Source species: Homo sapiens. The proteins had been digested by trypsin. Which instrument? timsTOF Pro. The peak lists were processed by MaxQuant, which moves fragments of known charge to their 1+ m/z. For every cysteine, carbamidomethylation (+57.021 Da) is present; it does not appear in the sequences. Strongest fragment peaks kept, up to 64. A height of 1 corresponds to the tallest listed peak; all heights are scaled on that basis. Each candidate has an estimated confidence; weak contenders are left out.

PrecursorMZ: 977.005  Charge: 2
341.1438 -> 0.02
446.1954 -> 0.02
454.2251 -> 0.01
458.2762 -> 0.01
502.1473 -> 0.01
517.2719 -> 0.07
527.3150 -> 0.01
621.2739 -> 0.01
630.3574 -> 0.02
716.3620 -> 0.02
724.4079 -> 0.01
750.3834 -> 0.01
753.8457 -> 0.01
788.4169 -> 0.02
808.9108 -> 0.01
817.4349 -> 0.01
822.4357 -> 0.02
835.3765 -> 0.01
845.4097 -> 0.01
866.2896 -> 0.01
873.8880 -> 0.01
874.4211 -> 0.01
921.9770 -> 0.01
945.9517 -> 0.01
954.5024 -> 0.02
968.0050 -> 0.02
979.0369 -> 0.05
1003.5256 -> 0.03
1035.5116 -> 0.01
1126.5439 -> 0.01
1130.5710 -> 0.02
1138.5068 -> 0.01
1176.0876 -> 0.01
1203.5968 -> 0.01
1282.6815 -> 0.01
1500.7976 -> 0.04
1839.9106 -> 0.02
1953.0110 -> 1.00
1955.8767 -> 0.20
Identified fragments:
517.2719	y5+
630.3574	y6+ +L
788.4169	y8+ +GT
1003.5256	y11+ +GSA
750.3834	y16++
1839.9106	y19+ +PEN
454.2251	b4+
822.4357	b8+
968.0050	parent-H2O++
Top candidate: LPENPSLAQGSAGTLPASSR
ID confidence: 0.90
Elemental formula: C82H137N25O30
Theoretical neutral mass: 1951.9963 Da
Share of listed intensity explained: 11%
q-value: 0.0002
Source protein: Multiple epidermal growth factor-like domains protein 6 (MEGF6, O75095)
Organism: Homo sapiens
Order not shown by the fragments: P2-N4, P5-A8, G10-A12, G13-T14, P16-R20